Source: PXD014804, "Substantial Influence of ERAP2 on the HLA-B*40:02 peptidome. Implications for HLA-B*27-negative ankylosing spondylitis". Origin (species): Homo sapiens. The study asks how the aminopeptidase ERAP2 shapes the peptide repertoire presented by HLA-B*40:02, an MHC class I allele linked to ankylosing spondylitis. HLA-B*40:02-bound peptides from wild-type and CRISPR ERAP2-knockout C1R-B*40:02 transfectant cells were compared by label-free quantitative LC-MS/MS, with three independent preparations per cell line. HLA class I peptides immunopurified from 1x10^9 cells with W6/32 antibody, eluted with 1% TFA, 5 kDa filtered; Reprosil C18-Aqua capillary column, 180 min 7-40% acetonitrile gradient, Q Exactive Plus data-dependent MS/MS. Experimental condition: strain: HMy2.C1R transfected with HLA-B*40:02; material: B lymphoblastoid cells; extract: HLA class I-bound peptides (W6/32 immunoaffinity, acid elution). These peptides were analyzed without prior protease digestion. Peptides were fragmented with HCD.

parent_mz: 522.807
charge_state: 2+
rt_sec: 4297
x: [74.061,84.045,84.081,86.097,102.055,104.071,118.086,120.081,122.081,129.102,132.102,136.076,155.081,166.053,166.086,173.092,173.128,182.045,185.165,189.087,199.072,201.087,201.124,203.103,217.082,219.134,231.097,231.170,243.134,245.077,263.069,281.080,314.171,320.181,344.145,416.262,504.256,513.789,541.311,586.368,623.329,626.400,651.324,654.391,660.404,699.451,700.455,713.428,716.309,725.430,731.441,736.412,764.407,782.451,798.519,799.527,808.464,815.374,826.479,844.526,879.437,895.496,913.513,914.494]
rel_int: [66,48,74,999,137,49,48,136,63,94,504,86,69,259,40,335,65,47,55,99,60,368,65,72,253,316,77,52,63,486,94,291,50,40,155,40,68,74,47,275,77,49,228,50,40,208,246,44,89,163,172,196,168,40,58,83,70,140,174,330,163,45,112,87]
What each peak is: 74.061 -> immonium T, 84.045 -> immonium E-18, 86.097 -> immonium L/I, 102.055 -> immonium E, 132.102 -> y1, 173.092 -> a2, 189.087 -> int. TS, 201.087 -> b2, 201.124 -> y2-18, 219.134 -> y2, 243.134 -> int. EL, 314.171 -> b3, 320.181 -> y3, 541.311 -> b5, 626.400 -> a6, 654.391 -> b6, 660.404 -> y6, 713.428 -> y7-18, 725.430 -> b7, 731.441 -> y7, 808.464 -> b8-18, 826.479 -> b8, 844.526 -> y8, 895.496 -> b9-18, 913.513 -> b9
Peptide: AELARIATSL
Confidence: secure
Other contenders: none
Formula: C45H81N13O15; Calculated monoisotopic mass: 1043.5975 Da; Explained intensity: 47%; Bond coverage: 8 of 9; From protein: Perilipin-3 (PLIN3, O60664)